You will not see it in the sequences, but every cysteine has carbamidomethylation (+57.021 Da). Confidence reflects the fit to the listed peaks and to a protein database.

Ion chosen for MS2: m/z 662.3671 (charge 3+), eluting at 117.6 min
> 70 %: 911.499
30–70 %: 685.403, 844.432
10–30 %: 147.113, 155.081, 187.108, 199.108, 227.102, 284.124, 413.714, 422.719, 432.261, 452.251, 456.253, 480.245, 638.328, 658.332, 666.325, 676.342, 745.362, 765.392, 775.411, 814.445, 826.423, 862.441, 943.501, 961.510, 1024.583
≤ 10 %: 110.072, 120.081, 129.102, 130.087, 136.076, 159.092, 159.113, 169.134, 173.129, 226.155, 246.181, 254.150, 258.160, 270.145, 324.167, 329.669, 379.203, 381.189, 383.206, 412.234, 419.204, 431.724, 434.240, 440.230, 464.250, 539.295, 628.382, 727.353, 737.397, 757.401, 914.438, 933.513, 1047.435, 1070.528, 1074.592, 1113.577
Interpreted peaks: 147.113 = y1, 246.181 = y2, 432.261 = y3, 628.382 = y5, 685.403 = y6, 814.445 = y7, 911.499 = y8, 456.253 = y8(2+), 1024.583 = y9, 187.108 = b2, 324.167 = b3, 381.189 = b4, 676.342 = b7, 775.411 = b8, 862.441 = b9, 431.724 = b9(2+), 961.510 = b10, 1074.592 = b11, 129.102 = y1-18, 130.087 = y1-17, 658.332 = b7-18, 329.669 = b7-18(2+), 757.401 = b8-18, 379.203 = b8-18(2+), 844.432 = b9-18, 422.719 = b9-18(2+), 943.501 = b10-18, 159.113 = a2, 933.513 = a10, 155.081 = GP internal, 199.108 = PT internal, 227.102 = PE internal, 254.150 = GPV internal, 284.124 = PEG internal, 383.206 = PVW internal, 440.230 = GPVW internal, 480.245 = PEGPV internal, 666.325 = PEGPVW internal, 110.072 = immonium H, 159.092 = immonium W
Ranking:
  SVHGPPTVSVLPEGPVWVK - secure, 99%
Calculated mass: 1984.0782 Da
Precursor mass error: +0.6 ppm
Matched intensity: 78%
Cleavages seen: 14 of 18
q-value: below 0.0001
Precursor neutral mass: 1984.079 Da
Termini: one end was not made by the enzyme

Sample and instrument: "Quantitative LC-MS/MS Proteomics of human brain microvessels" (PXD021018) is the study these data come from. In terms of species, the sample is from Homo sapiens. The digestion used trypsin. MS2 spectra: HCD, acquired on Q Exactive HF.